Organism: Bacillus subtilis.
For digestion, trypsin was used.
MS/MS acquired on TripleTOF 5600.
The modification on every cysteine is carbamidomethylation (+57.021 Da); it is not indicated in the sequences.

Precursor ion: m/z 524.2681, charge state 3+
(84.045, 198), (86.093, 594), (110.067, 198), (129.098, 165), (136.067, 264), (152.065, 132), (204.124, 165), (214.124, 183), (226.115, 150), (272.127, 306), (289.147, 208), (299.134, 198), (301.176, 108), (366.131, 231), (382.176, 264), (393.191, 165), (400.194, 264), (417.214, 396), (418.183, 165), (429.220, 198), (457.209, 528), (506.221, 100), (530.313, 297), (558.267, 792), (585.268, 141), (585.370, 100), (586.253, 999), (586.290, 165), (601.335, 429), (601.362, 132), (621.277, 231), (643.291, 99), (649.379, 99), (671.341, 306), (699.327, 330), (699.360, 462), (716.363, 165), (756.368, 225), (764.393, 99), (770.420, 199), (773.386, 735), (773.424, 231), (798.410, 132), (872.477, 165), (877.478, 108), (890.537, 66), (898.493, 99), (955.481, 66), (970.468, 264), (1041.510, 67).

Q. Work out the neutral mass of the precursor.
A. 1569.782 Da. Working: subtract the proton mass 1.00728 from the m/z, then multiply by 3.

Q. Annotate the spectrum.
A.
mz,ion
417.214,y3+ +QNR
530.313,y4+ +I
601.335,y5+ +A
301.176,y5++
716.363,y6+ +D
773.386,y7+ +G
457.209,b4+
586.253,b5+ +E
699.327,b6+ +I
798.410,b7+ +V
970.468,b9+ +GD
1041.510,b10+ +A
400.194,y3-NH3+
756.368,y7-NH3+
429.220,a4+
671.341,a6+
84.045,immonium E-H2O
86.093,immonium L/I

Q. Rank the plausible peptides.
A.
#1 GRNEEIVGDAIQNR (confidence 99%)

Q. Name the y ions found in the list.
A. y3, y4, y5, y6 and y7.

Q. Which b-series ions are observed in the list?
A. b4, b5, b6, b7, b9 and b10.

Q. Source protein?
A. Uncharacterized oxidoreductase YqkF (yqkF, P54569), residues 54 to 67.

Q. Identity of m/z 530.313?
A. That's y4+ at m/z 530.313, in other words the last 4 residues (IQNR), charge 1+.